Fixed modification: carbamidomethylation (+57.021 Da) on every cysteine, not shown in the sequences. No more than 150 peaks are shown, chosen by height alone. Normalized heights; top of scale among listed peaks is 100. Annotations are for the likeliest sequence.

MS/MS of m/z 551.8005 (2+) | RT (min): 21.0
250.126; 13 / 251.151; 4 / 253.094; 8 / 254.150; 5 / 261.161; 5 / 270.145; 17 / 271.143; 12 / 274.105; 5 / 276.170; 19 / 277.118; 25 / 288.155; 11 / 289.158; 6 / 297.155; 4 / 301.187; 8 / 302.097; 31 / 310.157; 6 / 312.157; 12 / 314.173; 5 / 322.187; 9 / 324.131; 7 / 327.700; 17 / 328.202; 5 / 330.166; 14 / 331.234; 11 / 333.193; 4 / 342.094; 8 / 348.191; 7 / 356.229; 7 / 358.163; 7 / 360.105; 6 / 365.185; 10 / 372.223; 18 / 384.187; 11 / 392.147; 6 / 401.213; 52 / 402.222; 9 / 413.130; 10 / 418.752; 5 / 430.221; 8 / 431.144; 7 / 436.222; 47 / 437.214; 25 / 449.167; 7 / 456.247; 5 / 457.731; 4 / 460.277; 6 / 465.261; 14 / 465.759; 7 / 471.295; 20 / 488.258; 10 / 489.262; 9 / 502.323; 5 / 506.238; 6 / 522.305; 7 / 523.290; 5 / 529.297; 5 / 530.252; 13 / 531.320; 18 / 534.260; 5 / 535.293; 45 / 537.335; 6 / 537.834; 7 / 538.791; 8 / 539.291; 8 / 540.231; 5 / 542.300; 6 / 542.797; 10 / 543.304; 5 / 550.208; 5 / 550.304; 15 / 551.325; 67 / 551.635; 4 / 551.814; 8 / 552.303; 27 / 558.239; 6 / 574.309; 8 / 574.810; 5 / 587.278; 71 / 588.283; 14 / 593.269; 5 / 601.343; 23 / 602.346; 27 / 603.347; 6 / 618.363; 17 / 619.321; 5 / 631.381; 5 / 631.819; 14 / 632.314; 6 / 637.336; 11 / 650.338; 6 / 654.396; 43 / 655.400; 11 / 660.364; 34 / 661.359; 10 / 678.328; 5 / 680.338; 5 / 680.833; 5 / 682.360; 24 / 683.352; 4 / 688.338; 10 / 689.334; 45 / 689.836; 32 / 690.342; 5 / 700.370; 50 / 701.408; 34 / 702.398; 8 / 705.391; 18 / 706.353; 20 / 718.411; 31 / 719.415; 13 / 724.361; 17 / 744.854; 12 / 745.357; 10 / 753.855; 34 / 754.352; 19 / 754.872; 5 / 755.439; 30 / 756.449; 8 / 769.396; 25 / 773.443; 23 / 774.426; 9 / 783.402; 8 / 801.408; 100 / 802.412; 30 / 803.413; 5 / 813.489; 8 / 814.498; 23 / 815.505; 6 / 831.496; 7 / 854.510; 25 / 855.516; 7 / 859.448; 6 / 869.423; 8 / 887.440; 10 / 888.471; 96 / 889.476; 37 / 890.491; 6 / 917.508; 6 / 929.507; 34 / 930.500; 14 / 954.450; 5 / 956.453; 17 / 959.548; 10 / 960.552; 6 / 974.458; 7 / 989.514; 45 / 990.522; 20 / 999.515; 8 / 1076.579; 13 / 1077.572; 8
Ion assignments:
- 331.23: y3 +LAK
- 460.28: y4 +E
- 531.32: y5 +A
- 660.36: y6 +E
- 773.44: y7 +L
- 888.47: y8 +D
- 989.51: y9 +T
- 330.17: b3 +LTD
- 755.44: y7-H2O
- 436.22: y8-NH3++
- 312.16: b3-H2O
- 542.80: prec-H2O++
- 543.30: prec-H2O++ iso1
- 756.45: y7-H2O iso1
- 889.48: y8 iso1
- 990.52: y9 iso1
Top hit: LTDLEAELAK (confidence 99%)
Modified residues: none
Elemental formula: C48H83N11O18
Backbone bonds with an ion: 7 of 9
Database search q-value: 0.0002
Measured neutral mass: 1101.586 Da
Residues whose order the peaks leave open: L8-K10
Likely also present: IAHDISSYSFVAM(ox)AK (3+, m/z 552.61): b3 322.19, y3 365.19, b4 437.21, y5 535.29, b6 637.34, y6 682.36, b7 724.36, y7 769.40, b9 974.46

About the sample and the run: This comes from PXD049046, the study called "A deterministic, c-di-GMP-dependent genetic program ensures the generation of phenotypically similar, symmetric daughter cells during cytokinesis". Sampled organism(s): Myxococcus xanthus. The peptides come from proteins digested with trypsin. How were the spectra acquired? On Orbitrap Exploris 480, using HCD.